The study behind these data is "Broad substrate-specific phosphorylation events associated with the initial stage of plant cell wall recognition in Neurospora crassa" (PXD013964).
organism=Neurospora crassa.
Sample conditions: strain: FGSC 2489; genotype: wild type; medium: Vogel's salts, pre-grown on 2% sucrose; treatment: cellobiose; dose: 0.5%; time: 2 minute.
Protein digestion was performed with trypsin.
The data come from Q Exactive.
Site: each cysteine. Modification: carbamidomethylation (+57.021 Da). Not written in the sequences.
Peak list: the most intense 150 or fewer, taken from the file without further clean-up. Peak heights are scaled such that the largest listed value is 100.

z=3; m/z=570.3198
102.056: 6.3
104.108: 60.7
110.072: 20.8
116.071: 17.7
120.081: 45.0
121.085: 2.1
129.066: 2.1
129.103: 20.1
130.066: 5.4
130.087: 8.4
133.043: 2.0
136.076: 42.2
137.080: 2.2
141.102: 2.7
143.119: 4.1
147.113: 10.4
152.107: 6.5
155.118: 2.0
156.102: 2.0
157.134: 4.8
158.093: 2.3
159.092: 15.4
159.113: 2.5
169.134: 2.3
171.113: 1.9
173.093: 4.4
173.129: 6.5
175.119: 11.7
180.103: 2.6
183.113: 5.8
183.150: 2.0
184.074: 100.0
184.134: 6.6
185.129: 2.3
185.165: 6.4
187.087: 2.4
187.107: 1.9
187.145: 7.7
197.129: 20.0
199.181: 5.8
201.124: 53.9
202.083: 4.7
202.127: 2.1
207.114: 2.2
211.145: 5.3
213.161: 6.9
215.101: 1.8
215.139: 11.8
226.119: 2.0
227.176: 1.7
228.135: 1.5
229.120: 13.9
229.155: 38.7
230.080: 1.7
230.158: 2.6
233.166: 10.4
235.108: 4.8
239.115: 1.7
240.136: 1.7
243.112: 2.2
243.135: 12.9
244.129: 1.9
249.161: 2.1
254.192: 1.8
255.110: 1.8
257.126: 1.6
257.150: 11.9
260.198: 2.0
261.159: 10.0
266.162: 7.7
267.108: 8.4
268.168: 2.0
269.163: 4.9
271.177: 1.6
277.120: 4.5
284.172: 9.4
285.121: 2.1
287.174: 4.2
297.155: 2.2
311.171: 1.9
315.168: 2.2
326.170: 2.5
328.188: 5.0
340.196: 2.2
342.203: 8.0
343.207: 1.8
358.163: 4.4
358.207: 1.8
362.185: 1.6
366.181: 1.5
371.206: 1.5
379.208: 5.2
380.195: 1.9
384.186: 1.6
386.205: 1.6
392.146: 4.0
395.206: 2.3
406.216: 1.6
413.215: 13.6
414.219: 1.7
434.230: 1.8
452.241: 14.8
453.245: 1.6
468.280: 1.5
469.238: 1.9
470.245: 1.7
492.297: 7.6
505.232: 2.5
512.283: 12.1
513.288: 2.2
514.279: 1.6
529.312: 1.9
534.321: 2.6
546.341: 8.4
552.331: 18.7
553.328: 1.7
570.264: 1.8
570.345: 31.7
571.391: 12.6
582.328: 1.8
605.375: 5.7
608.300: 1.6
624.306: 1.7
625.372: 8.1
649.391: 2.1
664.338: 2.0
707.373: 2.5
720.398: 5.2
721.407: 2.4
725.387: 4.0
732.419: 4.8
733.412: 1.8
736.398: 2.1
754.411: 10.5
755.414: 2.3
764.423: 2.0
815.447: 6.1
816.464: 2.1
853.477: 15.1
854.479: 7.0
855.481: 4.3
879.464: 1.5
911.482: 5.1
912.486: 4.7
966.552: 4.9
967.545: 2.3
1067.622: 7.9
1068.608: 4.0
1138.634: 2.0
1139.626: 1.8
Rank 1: none found
Precursor neutral mass: 1707.938 Da